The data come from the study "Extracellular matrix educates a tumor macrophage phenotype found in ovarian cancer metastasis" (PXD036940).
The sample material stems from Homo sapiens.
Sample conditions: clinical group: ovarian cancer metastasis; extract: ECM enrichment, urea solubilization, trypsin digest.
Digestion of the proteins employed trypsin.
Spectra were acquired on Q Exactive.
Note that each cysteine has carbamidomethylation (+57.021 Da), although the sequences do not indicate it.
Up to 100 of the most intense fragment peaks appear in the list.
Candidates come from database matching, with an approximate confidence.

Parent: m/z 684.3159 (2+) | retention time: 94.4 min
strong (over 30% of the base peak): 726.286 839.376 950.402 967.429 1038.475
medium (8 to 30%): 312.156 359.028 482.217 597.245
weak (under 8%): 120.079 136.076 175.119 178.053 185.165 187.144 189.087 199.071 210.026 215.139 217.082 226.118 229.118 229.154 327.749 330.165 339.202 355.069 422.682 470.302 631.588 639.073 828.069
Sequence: DTLAQLQ[+0.9840]DCFR
How sure: secure, 99%
Alternatives: none
PTMs: deamidation on Q7
Monoisotopic mass: 1366.6187 Da
Explained intensity: 85%
Source protein: Perilipin-4 (PLIN4, Q96Q06)
Stretches of unproven order: D1-T2, C9-F10
Assigned peaks: Imm-F 120.08, y1+ 175.12, internal-TL-CO 187.14, a2+ 189.09, b2-H2O+ 199.07, internal-TL 215.14, b2+ 217.08, b3-H2O+ 312.16, b3+ 330.17, y3+ 482.22, y4+ 597.25, y5+ 726.29, y6+ 839.38, y7-NH3+ 950.40, y7+ 967.43, y8+ 1038.48